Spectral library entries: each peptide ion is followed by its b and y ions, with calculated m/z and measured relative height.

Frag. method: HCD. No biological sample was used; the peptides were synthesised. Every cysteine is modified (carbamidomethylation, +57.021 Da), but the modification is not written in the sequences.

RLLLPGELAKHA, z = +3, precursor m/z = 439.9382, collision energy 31
m/z 213.627 (I=1) = y4^2+
m/z 227.114 (I=33) = y2
m/z 270.192 (I=5) = b2
m/z 297.210 (I=1) = b5^2+
m/z 355.209 (I=9) = y3
m/z 383.277 (I=59) = b3
m/z 411.727 (I=29) = y8^2+
m/z 426.246 (I=16) = y4
m/z 496.361 (I=100) = b4
m/z 539.330 (I=14) = y5
m/z 650.435 (I=20) = b6
m/z 668.373 (I=7) = y6
m/z 725.394 (I=22) = y7
m/z 779.477 (I=21) = b7
m/z 822.447 (I=17) = y8
m/z 1091.693 (I=1) = b10

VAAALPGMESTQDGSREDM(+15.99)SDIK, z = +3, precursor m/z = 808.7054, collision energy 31
m/z 147.113 (I=19) = y1
m/z 171.113 (I=34) = b2
m/z 242.150 (I=53) = b3
m/z 260.197 (I=35) = y2
m/z 313.187 (I=48) = b4
m/z 426.271 (I=12) = b5
m/z 577.261 (I=6) = y10^2+
m/z 609.291 (I=9) = y5
m/z 724.318 (I=4) = y6
m/z 792.844 (I=9) = y14^2+
m/z 857.365 (I=10) = y15^2+
m/z 922.885 (I=6) = y16^2+
m/z 951.396 (I=12) = y17^2+
m/z 999.923 (I=100) = y18^2+
m/z 1056.465 (I=9) = y19^2+
m/z 1096.494 (I=5) = y9
m/z 1153.515 (I=10) = y10
m/z 1268.542 (I=5) = y11

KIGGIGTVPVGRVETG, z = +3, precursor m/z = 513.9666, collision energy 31
m/z 177.087 (I=5) = y2
m/z 314.195 (I=3) = b7^2+
m/z 407.725 (I=100) = y8^2+
m/z 412.255 (I=1) = b9^2+
m/z 469.313 (I=4) = b5
m/z 526.335 (I=5) = b6
m/z 618.321 (I=34) = y6
m/z 627.382 (I=33) = b7
m/z 682.406 (I=5) = b14^2+
m/z 717.389 (I=22) = y7
m/z 726.451 (I=26) = b8
m/z 814.442 (I=75) = y8

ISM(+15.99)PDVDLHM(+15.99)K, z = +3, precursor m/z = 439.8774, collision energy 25
m/z 147.113 (I=3) = y1
m/z 201.123 (I=15) = b2
m/z 216.107 (I=1) = y3^2+
m/z 272.649 (I=14) = y4^2+
m/z 294.148 (I=8) = y2
m/z 348.159 (I=3) = b3
m/z 379.697 (I=7) = y6^2+
m/z 431.207 (I=9) = y3
m/z 437.210 (I=2) = y7^2+
m/z 485.737 (I=100) = y8^2+
m/z 544.291 (I=9) = y4
m/z 559.254 (I=30) = y9^2+
m/z 560.238 (I=8) = b5
m/z 602.770 (I=47) = y10^2+
m/z 659.318 (I=13) = y5
m/z 758.387 (I=8) = y6
m/z 774.334 (I=2) = b7
m/z 873.413 (I=6) = y7
m/z 970.466 (I=53) = y8

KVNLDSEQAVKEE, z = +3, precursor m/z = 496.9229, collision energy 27
m/z 148.060 (I=27) = y1
m/z 228.171 (I=19) = b2
m/z 252.637 (I=3) = y4^2+
m/z 277.103 (I=8) = y2
m/z 285.666 (I=5) = b5^2+
m/z 288.155 (I=7) = y5^2+
m/z 329.182 (I=4) = b6^2+
m/z 342.214 (I=10) = b3
m/z 352.185 (I=9) = y6^2+
m/z 393.703 (I=14) = b7^2+
m/z 405.198 (I=65) = y3
m/z 455.298 (I=19) = b4
m/z 457.733 (I=9) = b8^2+
m/z 493.251 (I=6) = b9^2+
m/z 504.266 (I=65) = y4
m/z 570.325 (I=58) = b5
m/z 575.304 (I=100) = y5
m/z 606.833 (I=4) = b11^2+
m/z 657.357 (I=47) = b6
m/z 671.354 (I=11) = b12^2+
m/z 703.362 (I=33) = y6
m/z 786.399 (I=60) = b7
m/z 914.458 (I=18) = b8
m/z 985.495 (I=7) = b9
m/z 1084.563 (I=3) = b10

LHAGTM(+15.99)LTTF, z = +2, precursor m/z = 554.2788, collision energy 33
m/z 166.086 (I=100) = y1
m/z 251.150 (I=58) = b2
m/z 267.134 (I=72) = y2
m/z 314.150 (I=18) = b6^2+
m/z 322.187 (I=21) = b3
m/z 421.215 (I=11) = b8^2+
m/z 627.292 (I=68) = b6
m/z 628.301 (I=15) = y5
m/z 740.376 (I=36) = b7
m/z 841.424 (I=14) = b8

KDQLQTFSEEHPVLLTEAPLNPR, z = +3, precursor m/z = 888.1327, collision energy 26
m/z 596.352 (I=50) = y5
m/z 660.388 (I=50) = y12^2+
m/z 667.389 (I=50) = y6
m/z 672.315 (I=100) = b11^2+
m/z 720.841 (I=17) = b12^2+
m/z 728.917 (I=17) = y13^2+
m/z 770.376 (I=100) = b13^2+
m/z 796.431 (I=50) = y7
m/z 826.918 (I=100) = b14^2+
m/z 883.460 (I=83) = b15^2+
m/z 897.479 (I=100) = y8
m/z 901.476 (I=17) = y16^2+
m/z 998.505 (I=17) = b17^2+
m/z 1010.563 (I=67) = y9
m/z 1025.534 (I=33) = y18^2+
m/z 1034.023 (I=33) = b18^2+
m/z 1089.563 (I=33) = y19^2+
m/z 1123.647 (I=67) = y10
m/z 1146.105 (I=17) = y20^2+
m/z 1206.564 (I=33) = b10
m/z 1267.648 (I=17) = y22^2+
m/z 1319.768 (I=50) = y12
m/z 1343.623 (I=33) = b11

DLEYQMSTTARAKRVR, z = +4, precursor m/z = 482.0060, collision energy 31
m/z 175.119 (I=6) = y1
m/z 229.118 (I=50) = b2
m/z 353.556 (I=2) = y9^3+
m/z 358.161 (I=13) = b3
m/z 382.567 (I=12) = y10^3+
m/z 426.247 (I=31) = y11^3+
m/z 428.783 (I=1) = y7^2+
m/z 468.933 (I=31) = y12^3+
m/z 479.307 (I=4) = y8^2+
m/z 523.288 (I=100) = y13^3+
m/z 529.831 (I=11) = y9^2+
m/z 566.302 (I=90) = y14^3+
m/z 573.347 (I=50) = y10^2+
m/z 603.997 (I=2) = y15^3+
m/z 638.867 (I=81) = y11^2+
m/z 702.896 (I=39) = y12^2+
m/z 784.428 (I=4) = y13^2+

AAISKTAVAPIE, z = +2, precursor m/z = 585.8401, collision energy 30
m/z 143.081 (I=10) = b2
m/z 148.060 (I=26) = y1
m/z 256.166 (I=6) = b3
m/z 261.145 (I=13) = y2
m/z 343.198 (I=10) = b4
m/z 358.197 (I=100) = y3
m/z 371.727 (I=3) = b8^2+
m/z 407.245 (I=12) = b9^2+
m/z 429.234 (I=34) = y4
m/z 455.771 (I=14) = b10^2+
m/z 471.293 (I=15) = b5
m/z 512.313 (I=1) = b11^2+
m/z 528.303 (I=2) = y5
m/z 572.340 (I=5) = b6
m/z 643.377 (I=13) = b7
m/z 742.446 (I=25) = b8
m/z 813.483 (I=96) = b9
m/z 828.483 (I=3) = y8
m/z 910.536 (I=3) = b10
m/z 915.515 (I=11) = y9
m/z 1023.620 (I=7) = b11
m/z 1028.599 (I=5) = y10

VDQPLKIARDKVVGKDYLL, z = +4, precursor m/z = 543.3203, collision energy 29
m/z 132.102 (I=76) = y1
m/z 215.103 (I=29) = b2
m/z 245.186 (I=12) = y2
m/z 343.161 (I=17) = b3
m/z 455.273 (I=5) = b12^3+
m/z 588.344 (I=10) = b16^3+
m/z 610.040 (I=90) = y16^3+
m/z 632.872 (I=14) = b11^2+
m/z 642.698 (I=17) = b17^3+
m/z 652.726 (I=12) = y17^3+
m/z 653.380 (I=13) = y11^2+
m/z 680.393 (I=45) = b18^3+
m/z 681.393 (I=8) = b6
m/z 682.406 (I=15) = b12^2+
m/z 691.069 (I=100) = y18^3+
m/z 708.393 (I=21) = y6
m/z 745.440 (I=24) = y13^2+
m/z 807.461 (I=14) = y7
m/z 809.488 (I=13) = y14^2+
m/z 866.030 (I=5) = y15^2+
m/z 914.556 (I=24) = y16^2+

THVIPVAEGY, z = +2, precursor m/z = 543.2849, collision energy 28
m/z 182.081 (I=81) = y1
m/z 239.103 (I=100) = y2
m/z 274.663 (I=4) = b5^2+
m/z 324.197 (I=2) = b6^2+
m/z 338.182 (I=53) = b3
m/z 359.716 (I=13) = b7^2+
m/z 368.145 (I=10) = y3
m/z 424.237 (I=11) = b8^2+
m/z 439.182 (I=8) = y4
m/z 451.266 (I=86) = b4
m/z 452.748 (I=5) = b9^2+
m/z 538.251 (I=1) = y5
m/z 548.319 (I=8) = b5
m/z 635.304 (I=22) = y6
m/z 647.388 (I=43) = b6
m/z 718.425 (I=48) = b7
m/z 748.388 (I=2) = y7
m/z 847.467 (I=48) = b8
m/z 904.489 (I=32) = b9

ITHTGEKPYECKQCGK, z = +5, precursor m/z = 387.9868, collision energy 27
m/z 147.113 (I=10) = y1
m/z 176.603 (I=3) = b3^2+
m/z 204.134 (I=12) = y2
m/z 310.663 (I=3) = y5^2+
m/z 352.198 (I=3) = b3
m/z 364.165 (I=28) = y3
m/z 390.507 (I=50) = y9^3+
m/z 390.678 (I=31) = y6^2+
m/z 433.206 (I=6) = y10^3+
m/z 455.199 (I=9) = y7^2+
m/z 482.234 (I=3) = b12^3+
m/z 492.223 (I=21) = y4
m/z 495.227 (I=15) = y12^3+
m/z 528.910 (I=56) = y13^3+
m/z 536.731 (I=31) = y8^2+
m/z 574.596 (I=10) = y14^3+
m/z 585.258 (I=100) = y9^2+
m/z 620.318 (I=7) = y5
m/z 649.305 (I=9) = y10^2+
m/z 713.826 (I=3) = y11^2+
m/z 742.337 (I=7) = y12^2+
m/z 780.349 (I=13) = y6
m/z 792.861 (I=3) = y13^2+
m/z 909.392 (I=10) = y7
m/z 1072.455 (I=7) = y8
m/z 1169.508 (I=3) = y9
m/z 1426.645 (I=3) = y11